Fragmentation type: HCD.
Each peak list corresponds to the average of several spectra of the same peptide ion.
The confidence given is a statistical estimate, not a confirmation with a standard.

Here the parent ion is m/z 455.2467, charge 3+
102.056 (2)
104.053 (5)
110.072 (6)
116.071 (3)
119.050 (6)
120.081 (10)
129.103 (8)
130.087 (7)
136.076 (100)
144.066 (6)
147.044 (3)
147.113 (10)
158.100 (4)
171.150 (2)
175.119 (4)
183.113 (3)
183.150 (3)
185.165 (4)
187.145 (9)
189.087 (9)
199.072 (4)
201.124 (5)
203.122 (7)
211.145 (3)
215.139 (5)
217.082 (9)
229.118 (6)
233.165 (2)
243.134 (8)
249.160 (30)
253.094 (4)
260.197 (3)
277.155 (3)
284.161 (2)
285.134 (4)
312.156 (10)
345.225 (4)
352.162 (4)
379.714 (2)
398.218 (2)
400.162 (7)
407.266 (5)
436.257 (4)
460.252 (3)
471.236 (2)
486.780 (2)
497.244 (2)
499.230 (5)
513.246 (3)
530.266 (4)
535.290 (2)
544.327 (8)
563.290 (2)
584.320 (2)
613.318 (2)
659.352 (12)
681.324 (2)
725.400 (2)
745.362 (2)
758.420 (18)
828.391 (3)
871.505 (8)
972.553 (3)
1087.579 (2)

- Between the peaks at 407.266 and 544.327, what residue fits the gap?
  Taking the difference yields 137.061, in agreement with histidine (H), residue mass 137.059.

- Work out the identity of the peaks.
  y1+ +K (147.113), y2+ +I (260.197), y3+ +F (407.266), y4+ +H (544.327), y5+ +D (659.352), y6+ +V (758.420), y6++ (379.714), y7+ +L (871.505), y7++ (436.257), y8+ +T (972.553), y8++ (486.780), y9+ +D (1087.579), b2+ +YL (277.155), y1-H2O+ (129.103), y1-NH3+ (130.087), y9-H2O++ (535.290), a2+ (249.160), TL-CO internal (187.145), DT-CO internal (189.087), DT-H2O internal (199.072), LD-CO internal (201.124), TL internal (215.139), DT internal (217.082), LD internal (229.118), DH internal (253.094), HF internal (285.134), VDH internal (352.162), HFI internal (398.218), DHF internal (400.162), VDHF internal (499.230), DHFI internal (513.246), imm. H (110.072), imm. F (120.081), imm. Y (136.076)

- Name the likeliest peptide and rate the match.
  YLDTLVDHFIK (99%)